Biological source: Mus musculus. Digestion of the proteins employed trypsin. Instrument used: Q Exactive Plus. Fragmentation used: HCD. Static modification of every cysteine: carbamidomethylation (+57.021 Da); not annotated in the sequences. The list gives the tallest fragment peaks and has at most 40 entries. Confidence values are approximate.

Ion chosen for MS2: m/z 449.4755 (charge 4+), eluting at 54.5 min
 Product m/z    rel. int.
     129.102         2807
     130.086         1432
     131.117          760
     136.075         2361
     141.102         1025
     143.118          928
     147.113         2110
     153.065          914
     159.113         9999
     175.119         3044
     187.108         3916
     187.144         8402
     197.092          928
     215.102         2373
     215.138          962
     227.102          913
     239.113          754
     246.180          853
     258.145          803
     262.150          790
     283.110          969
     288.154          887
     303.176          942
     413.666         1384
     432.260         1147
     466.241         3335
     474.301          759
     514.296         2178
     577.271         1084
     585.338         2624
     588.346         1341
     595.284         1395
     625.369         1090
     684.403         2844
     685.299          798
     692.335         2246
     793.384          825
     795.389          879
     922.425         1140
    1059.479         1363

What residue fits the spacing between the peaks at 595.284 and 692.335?
The peaks are 97.051 apart, matching proline (P) with residue mass 97.053.

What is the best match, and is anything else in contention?
SVTLPTHHETPEYQR (99%)

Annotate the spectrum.
175.119: y1 | 303.176: y2 | 466.241: y3 | 595.284: y4 | 692.335: y5 | 793.384: y6 | 922.425: y7 | 1059.479: y8 | 187.108: b2 | 288.154: b3 | 577.271: y4-H2O | 159.113: a2 | 187.144: internal TL-CO | 215.138: internal TL | 227.102: internal PE | 239.113: internal TH | 136.075: immonium Y

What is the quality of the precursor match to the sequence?
Theoretical m/z = 449.4747, thus error = +1.8 ppm.

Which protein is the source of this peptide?
Acyl-coenzyme A thioesterase 11 (Acot11, Q8VHQ9), residues 510 to 524.